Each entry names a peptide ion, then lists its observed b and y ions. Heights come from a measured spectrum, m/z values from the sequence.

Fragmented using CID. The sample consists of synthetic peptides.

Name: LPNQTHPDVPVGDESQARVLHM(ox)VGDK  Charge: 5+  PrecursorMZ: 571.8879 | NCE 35
	211.14	0.05 = b2+
	234.78	0.03 = y6+++
	262.14	0.07 = y2+
	272.47	0.04 = y7+++
	283.14	0.03 = y5++
	319.16	0.05 = y3+
	325.19	0.03 = b3+
	346.18	0.08 = b6++
	351.67	0.05 = y6++
	381.21	0.02 = y10+++
	394.71	0.01 = b7++
	408.21	0.02 = y7++
	418.23	0.09 = y4+
	452.22	0.18 = b8++
	452.91	0.52 = y12+++
	453.25	0.52 = b4+
	495.92	0.47 = y13+++
	501.75	0.48 = b9++
	534.26	0.22 = y14+++
	553.27	0.24 = y15+++
	554.29	1.00 = b5+
	565.27	0.36 = y5+
	571.31	0.01 = y10++
	586.29	0.09 = y16+++
	599.81	0.15 = b11++
	628.33	0.11 = b12++
	635.34	0.22 = y11++
	647.99	0.07 = b18+++
	651.67	0.22 = y18+++
	685.84	0.27 = b13++
	691.35	0.45 = b6+
	702.32	0.09 = y6+
	718.70	0.04 = b20+++
	722.36	0.25 = y20+++
	743.38	0.15 = y13++
	750.36	0.17 = b14++
	788.40	0.02 = b7+
	793.88	0.05 = b15++
	800.89	0.07 = y14++
	801.73	0.10 = y22+++
	813.40	0.02 = b22+++
	815.41	0.04 = y7+
	829.40	0.59 = y15++
	844.42	0.04 = y23+++
	846.42	0.03 = b23+++
	865.43	0.01 = b24+++
	878.94	0.13 = y16++
	882.43	0.08 = y24+++
	893.42	0.01 = b17++
	903.43	0.02 = b8+
	903.77	0.02 = b25+++
	914.48	0.01 = y8+
	927.46	0.29 = y17++
	971.47	0.02 = b18++
	1002.50	0.12 = b9+
	1021.01	0.05 = b19++
	1034.51	0.02 = y19++
	1083.04	0.01 = y20++
	1255.64	0.01 = b12+
	1355.16	0.01 = b25++

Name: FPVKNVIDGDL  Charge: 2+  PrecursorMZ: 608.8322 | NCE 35
	245.13	0.05 = b2+
	247.13	0.04 = y2+
	304.15	0.02 = y3+
	343.21	0.01 = b6++
	344.20	0.04 = b3+
	399.75	0.01 = b7++
	419.18	0.08 = y4+
	457.26	0.15 = b8++
	472.29	0.06 = b4+
	485.77	0.04 = b9++
	486.77	0.03 = y9++
	532.26	0.09 = y5+
	535.30	0.28 = y10++
	543.28	1.00 = b10++
	631.33	0.01 = y6+
	685.40	0.13 = b6+
	745.37	0.04 = y7+
	798.49	0.42 = b7+
	873.47	0.10 = y8+
	913.51	0.15 = b8+
	970.54	0.06 = b9+
	972.54	0.13 = y9+
	1069.59	0.02 = y10+
	1085.56	0.07 = b10+

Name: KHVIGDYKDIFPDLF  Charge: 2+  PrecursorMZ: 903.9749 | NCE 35
	266.16	0.01 = b2+
	279.17	0.02 = y2+
	365.23	0.05 = b3+
	394.20	0.01 = y3+
	407.22	0.01 = b7++
	471.26	0.01 = b8++
	478.31	0.08 = b4+
	491.25	0.40 = y4+
	528.78	0.01 = b9++
	535.34	0.02 = b5+
	579.30	0.01 = y9++
	585.32	0.02 = b10++
	638.32	0.24 = y5+
	650.36	0.17 = b6+
	658.85	0.10 = b11++
	665.32	0.01 = y11++
	707.38	0.07 = b12++
	751.40	0.04 = y6+
	764.89	0.45 = b13++
	771.40	0.01 = y13++
	813.43	0.11 = b7+
	821.44	1.00 = b14++
	839.93	0.50 = y14++
	866.43	0.01 = y7+
	941.52	0.06 = b8+
	994.52	0.04 = y8+
	1056.55	0.09 = b9+
	1157.59	0.15 = y9+
	1169.63	0.30 = b10+
	1272.61	0.03 = y10+
	1316.70	0.69 = b11+
	1329.64	0.12 = y11+
	1413.75	0.01 = b12+
	1442.72	0.14 = y12+
	1528.78	0.01 = b13+
	1541.79	0.08 = y13+
	1641.86	0.01 = b14+
	1678.85	0.01 = y14+